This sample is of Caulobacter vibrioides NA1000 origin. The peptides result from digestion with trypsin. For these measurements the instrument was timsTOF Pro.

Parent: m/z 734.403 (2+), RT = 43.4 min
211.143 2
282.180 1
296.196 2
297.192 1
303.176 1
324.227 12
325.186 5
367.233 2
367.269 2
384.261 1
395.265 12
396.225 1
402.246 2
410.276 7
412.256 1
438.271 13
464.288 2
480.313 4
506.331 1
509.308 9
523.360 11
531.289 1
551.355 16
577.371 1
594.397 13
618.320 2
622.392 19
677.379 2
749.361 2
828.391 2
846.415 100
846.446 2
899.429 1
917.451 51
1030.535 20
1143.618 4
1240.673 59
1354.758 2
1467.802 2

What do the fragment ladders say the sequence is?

The 2+ precursor at m/z 734.403 corresponds to a neutral mass of 1466.791 Da.

Stepping through the y ions from the C-terminus, beginning from water plus a proton (19.018):
y 303.176: +284.158 = a gap, perhaps Q + R
y 402.246: +99.070 = V
y 531.289: +129.043 = E
y 618.320: +87.031 = S
y 749.361: +131.041 = M
y 846.415: +97.054 = P
y 917.451: +71.036 = A
y 1030.535: +113.084 = L/I
y 1143.618: +113.083 = L/I
y 1240.673: +97.055 = P
What is left from the last y ion to MH+: 227.13 = a gap, perhaps A + R, or L/I + N, or Q + V

b ions, from the N-terminus, starting at a proton (1.007):
b 325.186: +324.179 = an unresolved gap
b 438.271: +113.085 = L/I
b 551.355: +113.084 = L/I
b 622.392: +71.037 = A

Combined: [gap 227.13]PLLAPMSEV[gap 284.158]. These steps give only the mass of each gap. Each L may be isoleucine.

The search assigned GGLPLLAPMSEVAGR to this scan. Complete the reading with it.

The gap of 227.13 is GGL, calculated 227.127.
The gap of 284.158 is AGR, calculated 284.160.
The peptide's calculated mass is 1466.792 Da.

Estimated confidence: firm
Fragment matches:
int. LP 211.143
int. LAP 282.180
a4 297.192
y3 303.176
int. LPL 324.227
b4 325.186
int. PLLA 395.265
y4 402.246
a5 410.276
b5 438.271
a6 523.360
y5 531.289
b6 551.355
a7 594.397
y6 618.320
b7 622.392
y13++ 677.379
y7 749.361
y8 846.415
y9 917.451
y10 1030.535
y11 1143.618
y12 1240.673
p 1467.802